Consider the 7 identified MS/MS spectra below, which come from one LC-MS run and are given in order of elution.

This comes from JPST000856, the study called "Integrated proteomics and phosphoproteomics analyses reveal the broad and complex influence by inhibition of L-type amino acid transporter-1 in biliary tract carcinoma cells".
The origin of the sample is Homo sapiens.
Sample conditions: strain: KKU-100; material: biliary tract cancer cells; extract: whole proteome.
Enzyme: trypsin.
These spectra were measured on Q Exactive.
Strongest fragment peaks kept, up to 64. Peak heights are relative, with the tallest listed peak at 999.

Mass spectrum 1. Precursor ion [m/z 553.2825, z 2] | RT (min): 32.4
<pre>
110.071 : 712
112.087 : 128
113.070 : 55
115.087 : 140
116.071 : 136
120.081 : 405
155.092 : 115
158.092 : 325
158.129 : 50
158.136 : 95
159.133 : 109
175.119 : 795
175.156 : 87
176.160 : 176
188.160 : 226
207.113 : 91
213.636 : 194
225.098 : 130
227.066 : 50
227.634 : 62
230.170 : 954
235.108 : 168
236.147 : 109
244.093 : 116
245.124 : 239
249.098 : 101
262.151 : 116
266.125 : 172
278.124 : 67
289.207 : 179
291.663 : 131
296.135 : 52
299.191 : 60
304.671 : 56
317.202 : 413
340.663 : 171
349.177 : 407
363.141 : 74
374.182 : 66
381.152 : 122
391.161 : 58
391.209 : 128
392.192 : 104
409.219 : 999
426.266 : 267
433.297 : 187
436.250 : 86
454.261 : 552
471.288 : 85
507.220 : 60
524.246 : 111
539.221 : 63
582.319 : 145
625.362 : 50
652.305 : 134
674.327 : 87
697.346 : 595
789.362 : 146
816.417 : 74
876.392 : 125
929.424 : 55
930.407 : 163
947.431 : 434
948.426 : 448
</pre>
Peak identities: 110.071 -> immonium H; 112.087 -> immonium R-NH3; 120.081 -> immonium F; 158.092 -> y1-NH3; 175.119 -> y1; 207.113 -> internal FS-CO; 230.170 -> tag ion; 235.108 -> internal FS; 244.093 -> internal QD; 245.124 -> y2-NH3; 262.151 -> y2; 266.125 -> internal HQ; 289.207 -> a1; 317.202 -> b1; 340.663 -> b4-NH3++; 349.177 -> b4++; 381.152 -> internal HQD; 391.161 -> internal QDF; 391.209 -> y3-H2O; 392.192 -> y3-NH3; 409.219 -> y3; 426.266 -> a2; 436.250 -> b2-H2O; 454.261 -> b2; 507.220 -> y4-NH3; 524.246 -> y4; 582.319 -> b3; 652.305 -> y5; 697.346 -> b4; 789.362 -> y6
Candidate peptides: {"[TMT6plex]-SHQDFSR": "confident"}
Modified residues: a TMT 6/10/11-plex tag on the N-terminus; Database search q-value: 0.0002; Protein: Cytoskeleton-associated protein 4 (CKAP4, Q07065)

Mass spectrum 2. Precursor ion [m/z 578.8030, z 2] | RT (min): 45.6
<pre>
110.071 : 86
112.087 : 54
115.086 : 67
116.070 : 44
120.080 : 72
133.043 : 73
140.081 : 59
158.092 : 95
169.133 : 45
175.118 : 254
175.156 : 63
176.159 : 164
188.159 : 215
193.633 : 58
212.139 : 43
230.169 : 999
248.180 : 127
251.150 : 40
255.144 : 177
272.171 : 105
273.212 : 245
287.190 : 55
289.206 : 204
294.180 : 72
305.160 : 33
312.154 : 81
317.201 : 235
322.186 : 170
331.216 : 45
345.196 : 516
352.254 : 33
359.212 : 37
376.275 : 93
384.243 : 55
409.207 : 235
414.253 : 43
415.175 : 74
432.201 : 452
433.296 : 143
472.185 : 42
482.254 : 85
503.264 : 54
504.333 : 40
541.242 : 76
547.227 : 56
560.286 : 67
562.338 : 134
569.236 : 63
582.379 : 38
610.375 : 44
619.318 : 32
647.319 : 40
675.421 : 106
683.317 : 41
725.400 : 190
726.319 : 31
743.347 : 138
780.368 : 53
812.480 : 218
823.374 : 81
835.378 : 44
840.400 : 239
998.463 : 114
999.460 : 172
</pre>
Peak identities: 112.087 -> immonium R-NH3; 133.043 -> immonium C(cam); 158.092 -> y1-NH3; 175.118 -> y1; 230.169 -> tag ion; 255.144 -> y2-NH3; 272.171 -> y2; 289.206 -> a1; 294.180 -> internal PPV; 312.154 -> internal PVD; 317.201 -> b1; 409.207 -> internal PPVD; 414.253 -> b2; 415.175 -> y3-NH3; 432.201 -> y3; 472.185 -> internal PVDC[Carbamidomethyl]; 547.227 -> y4; 569.236 -> internal PPVDC[Carbamidomethyl]; 582.379 -> a4; 610.375 -> b4; 725.400 -> b5; 726.319 -> y6-NH3; 743.347 -> y6; 823.374 -> y7-NH3; 840.400 -> y7
Candidate peptides: {"[TMT6plex]-SPPVDC[Carbamidomethyl]PR": "confident"}
Modified residues: a TMT 6/10/11-plex tag on the N-terminus and carbamidomethylation on C6; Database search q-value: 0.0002; Protein: F-actin-uncapping protein LRRC16A (CARMIL1, Q5VZK9)

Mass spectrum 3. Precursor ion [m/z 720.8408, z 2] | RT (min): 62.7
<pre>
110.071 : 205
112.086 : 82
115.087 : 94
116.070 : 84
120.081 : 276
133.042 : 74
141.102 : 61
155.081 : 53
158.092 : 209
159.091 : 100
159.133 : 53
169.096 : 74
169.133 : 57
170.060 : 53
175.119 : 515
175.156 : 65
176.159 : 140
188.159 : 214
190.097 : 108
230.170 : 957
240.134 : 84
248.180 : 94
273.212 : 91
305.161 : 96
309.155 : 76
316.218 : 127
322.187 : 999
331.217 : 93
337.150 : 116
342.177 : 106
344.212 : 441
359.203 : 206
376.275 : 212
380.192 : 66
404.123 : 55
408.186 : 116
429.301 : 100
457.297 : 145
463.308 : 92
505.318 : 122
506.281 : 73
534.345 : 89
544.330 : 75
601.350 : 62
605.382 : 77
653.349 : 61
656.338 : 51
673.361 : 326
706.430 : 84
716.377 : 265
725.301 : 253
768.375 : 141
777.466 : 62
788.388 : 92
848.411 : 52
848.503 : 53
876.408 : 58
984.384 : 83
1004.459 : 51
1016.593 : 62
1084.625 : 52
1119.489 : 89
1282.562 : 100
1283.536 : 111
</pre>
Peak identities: 112.086 -> immonium R-NH3; 120.081 -> immonium F; 133.042 -> immonium C(cam); 158.092 -> y1-NH3; 175.119 -> y1; 230.170 -> tag ion; 305.161 -> y2-NH3; 316.218 -> a1; 322.187 -> y2; 344.212 -> b1; 404.123 -> internal DC[Carbamidomethyl]Q; 429.301 -> a2; 457.297 -> b2; 544.330 -> b3; 601.350 -> b4; 716.377 -> b5; 725.301 -> y5; 848.411 -> a6; 876.408 -> b6; 984.384 -> y8; 1004.459 -> b7; 1119.489 -> b8
Candidate peptides: {"[TMT6plex]-NLSGDC[Carbamidomethyl]QDFR": "confident"}
Modified residues: a TMT 6/10/11-plex tag on the N-terminus and carbamidomethylation on C6; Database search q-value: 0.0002; Protein: Microtubule-actin cross-linking factor 1, isoforms 6/7 (MACF1, O94854)

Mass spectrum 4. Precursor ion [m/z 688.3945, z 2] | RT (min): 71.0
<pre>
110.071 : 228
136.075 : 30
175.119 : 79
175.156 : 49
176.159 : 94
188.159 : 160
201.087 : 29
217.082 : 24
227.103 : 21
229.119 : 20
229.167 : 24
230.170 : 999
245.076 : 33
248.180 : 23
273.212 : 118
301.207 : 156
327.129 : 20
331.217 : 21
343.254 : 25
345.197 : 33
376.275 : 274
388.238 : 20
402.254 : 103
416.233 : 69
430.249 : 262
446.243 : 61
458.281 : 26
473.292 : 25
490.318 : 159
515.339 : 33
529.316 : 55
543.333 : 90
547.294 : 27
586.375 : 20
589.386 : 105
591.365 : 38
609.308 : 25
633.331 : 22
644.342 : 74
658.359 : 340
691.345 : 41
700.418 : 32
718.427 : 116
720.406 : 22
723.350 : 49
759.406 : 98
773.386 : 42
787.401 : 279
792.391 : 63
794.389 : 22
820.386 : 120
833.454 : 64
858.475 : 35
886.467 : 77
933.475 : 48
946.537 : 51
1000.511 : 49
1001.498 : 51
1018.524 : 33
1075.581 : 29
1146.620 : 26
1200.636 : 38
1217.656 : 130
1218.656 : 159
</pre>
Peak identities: 217.082 -> internal DE-CO; 229.119 -> internal LD; 230.170 -> tag ion; 245.076 -> internal DE; 273.212 -> a1; 301.207 -> b1; 376.275 -> y1; 402.254 -> a2; 430.249 -> b2; 473.292 -> y2-NH3; 490.318 -> y2; 515.339 -> a3; 543.333 -> b3; 589.386 -> y3; 658.359 -> b4; 700.418 -> y4-H2O; 718.427 -> y4; 759.406 -> a5; 787.401 -> b5; 833.454 -> y5; 858.475 -> a6; 886.467 -> b6; 946.537 -> y6; 1000.511 -> b7; 1075.581 -> y7
Candidate peptides: {"[TMT6plex]-AELDEVNK[TMT6plex]": "confident"}
Modified residues: a TMT 6/10/11-plex tag on the N-terminus and a TMT 6/10/11-plex tag on K8; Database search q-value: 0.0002; Protein: Lamin-B2 (LMNB2, Q03252)

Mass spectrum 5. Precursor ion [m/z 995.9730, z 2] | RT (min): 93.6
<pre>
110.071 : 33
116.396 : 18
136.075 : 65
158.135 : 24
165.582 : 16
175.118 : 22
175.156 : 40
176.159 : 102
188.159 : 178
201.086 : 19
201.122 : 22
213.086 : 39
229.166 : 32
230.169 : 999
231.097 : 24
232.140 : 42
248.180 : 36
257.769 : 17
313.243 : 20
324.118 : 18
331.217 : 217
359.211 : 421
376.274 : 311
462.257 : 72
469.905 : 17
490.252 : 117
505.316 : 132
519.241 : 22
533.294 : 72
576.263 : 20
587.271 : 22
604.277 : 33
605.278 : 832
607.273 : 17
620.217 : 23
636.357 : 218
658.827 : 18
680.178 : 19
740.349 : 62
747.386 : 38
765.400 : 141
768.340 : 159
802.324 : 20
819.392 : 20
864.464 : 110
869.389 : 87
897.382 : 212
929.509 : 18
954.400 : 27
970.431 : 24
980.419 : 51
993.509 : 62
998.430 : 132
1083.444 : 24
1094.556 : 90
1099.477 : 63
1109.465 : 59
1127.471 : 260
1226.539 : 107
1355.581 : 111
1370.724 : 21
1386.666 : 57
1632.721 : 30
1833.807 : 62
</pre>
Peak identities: 136.075 -> immonium Y; 213.086 -> internal ET-H2O; 230.169 -> tag ion; 231.097 -> internal ET; 331.217 -> a1; 359.211 -> b1; 376.274 -> y1; 462.257 -> a2; 490.252 -> b2; 505.316 -> y2; 587.271 -> b3-H2O; 605.278 -> b3; 636.357 -> y3; 740.349 -> a4; 747.386 -> y4-H2O; 765.400 -> y4; 768.340 -> b4; 864.464 -> y5; 869.389 -> a5; 897.382 -> b5; 970.431 -> a6; 980.419 -> b6-H2O; 993.509 -> y6; 998.430 -> b6; 1094.556 -> y7; 1099.477 -> a7; 1109.465 -> b7-H2O; 1127.471 -> b7; 1226.539 -> b8; 1355.581 -> b9; 1386.666 -> y9; 1632.721 -> y11
Candidate peptides: {"[TMT6plex]-EMDYETEVEMEK[TMT6plex]": "confident"}
Modified residues: a TMT 6/10/11-plex tag on the N-terminus and a TMT 6/10/11-plex tag on K12; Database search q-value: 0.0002; Protein: Nuclear pore complex protein Nup160 (NUP160, Q12769)

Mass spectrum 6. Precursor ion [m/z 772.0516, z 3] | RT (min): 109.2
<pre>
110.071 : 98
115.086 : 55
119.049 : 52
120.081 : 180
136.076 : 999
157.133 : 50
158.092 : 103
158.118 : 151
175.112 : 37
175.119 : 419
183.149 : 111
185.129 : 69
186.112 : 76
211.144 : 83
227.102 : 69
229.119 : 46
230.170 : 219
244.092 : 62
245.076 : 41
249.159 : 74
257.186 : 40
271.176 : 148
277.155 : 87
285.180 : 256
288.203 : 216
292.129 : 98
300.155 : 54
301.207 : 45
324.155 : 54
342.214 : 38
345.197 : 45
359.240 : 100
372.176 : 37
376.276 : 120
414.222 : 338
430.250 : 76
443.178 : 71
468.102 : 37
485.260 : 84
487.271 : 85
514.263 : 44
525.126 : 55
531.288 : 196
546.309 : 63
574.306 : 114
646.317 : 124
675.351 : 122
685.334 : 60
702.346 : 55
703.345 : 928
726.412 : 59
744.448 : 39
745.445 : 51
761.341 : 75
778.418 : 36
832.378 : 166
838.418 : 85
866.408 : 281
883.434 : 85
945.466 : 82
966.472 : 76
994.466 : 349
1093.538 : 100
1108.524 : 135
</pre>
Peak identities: 136.076 -> immonium Y; 157.133 -> internal IA-CO; 158.092 -> y1-NH3; 175.119 -> y1; 185.129 -> internal IA; 230.170 -> tag ion; 244.092 -> internal NE; 249.159 -> internal LY-CO; 271.176 -> y2-NH3; 277.155 -> internal LY; 288.203 -> y2; 292.129 -> internal YQ; 300.155 -> internal IAD; 301.207 -> b1; 430.250 -> b2; 487.271 -> b3; 514.263 -> y4-NH3; 531.288 -> y4; 546.309 -> a4; 574.306 -> b4; 646.317 -> y5; 675.351 -> a5; 685.334 -> b5-H2O; 703.345 -> b5; 761.341 -> y6; 832.378 -> y7; 838.418 -> a6; 866.408 -> b6; 945.466 -> y8; 966.472 -> a7; 994.466 -> b7; 1093.538 -> b8; 1108.524 -> y9
Candidate peptides: {"[TMT6plex]-AEGSEYQVLYIADDNEIR": "confident"}
Modified residues: a TMT 6/10/11-plex tag on the N-terminus; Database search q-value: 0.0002; Protein: Prolow-density lipoprotein receptor-related protein 1 (LRP1, Q07954)

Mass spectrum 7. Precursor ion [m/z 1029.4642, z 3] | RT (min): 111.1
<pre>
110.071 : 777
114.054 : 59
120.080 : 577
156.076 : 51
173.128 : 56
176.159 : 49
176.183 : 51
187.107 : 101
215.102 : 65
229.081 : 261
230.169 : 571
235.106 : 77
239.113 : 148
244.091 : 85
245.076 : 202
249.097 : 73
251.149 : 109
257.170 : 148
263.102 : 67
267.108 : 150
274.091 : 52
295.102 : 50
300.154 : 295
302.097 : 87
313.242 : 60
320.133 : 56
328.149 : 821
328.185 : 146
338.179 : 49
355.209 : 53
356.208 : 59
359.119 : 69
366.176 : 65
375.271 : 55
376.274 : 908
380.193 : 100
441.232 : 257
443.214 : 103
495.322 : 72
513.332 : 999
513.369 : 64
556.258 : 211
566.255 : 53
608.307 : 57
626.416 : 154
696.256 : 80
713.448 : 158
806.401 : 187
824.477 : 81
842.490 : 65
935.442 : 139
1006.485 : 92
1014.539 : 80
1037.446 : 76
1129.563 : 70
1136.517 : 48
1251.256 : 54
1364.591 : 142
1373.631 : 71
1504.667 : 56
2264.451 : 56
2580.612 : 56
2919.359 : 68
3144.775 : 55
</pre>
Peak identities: 110.071 -> immonium H; 114.054 -> b1; 120.080 -> immonium F; 187.107 -> internal DV-CO; 215.102 -> internal DV; 229.081 -> b2; 230.169 -> tag ion; 235.106 -> internal DF-CO; 239.113 -> internal HE-CO; 244.091 -> internal GGE; 245.076 -> internal ED; 249.097 -> internal HE-H2O; 251.149 -> internal LH; 257.170 -> y2++; 263.102 -> internal DF; 267.108 -> internal HE; 300.154 -> a3; 302.097 -> internal GED; 328.149 -> b3; 328.185 -> internal DVL; 338.179 -> internal SIH; 359.119 -> internal GGED; 366.176 -> internal DLH; 376.274 -> y1; 380.193 -> internal LHE; 441.232 -> b4; 443.214 -> internal DVLD; 495.322 -> y2-H2O; 513.332 -> y2; 556.258 -> b5; 626.416 -> y3; 713.448 -> y4; 806.401 -> b7; 824.477 -> y5-H2O; 842.490 -> y5; 935.442 -> b8; 1006.485 -> b9; 1014.539 -> y7; 1129.563 -> y8; 1364.591 -> b13; 1373.631 -> y10; 1504.667 -> y11
Candidate peptides: {"[Acetyl]-ADVLDLHEAGGEDFAMDEDGDESIHK[TMT6plex]": "confident"}
Modified residues: acetylation on the N-terminus and a TMT 6/10/11-plex tag on K26; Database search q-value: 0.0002; Protein: RNA-binding protein 8A (RBM8A, Q9Y5S9)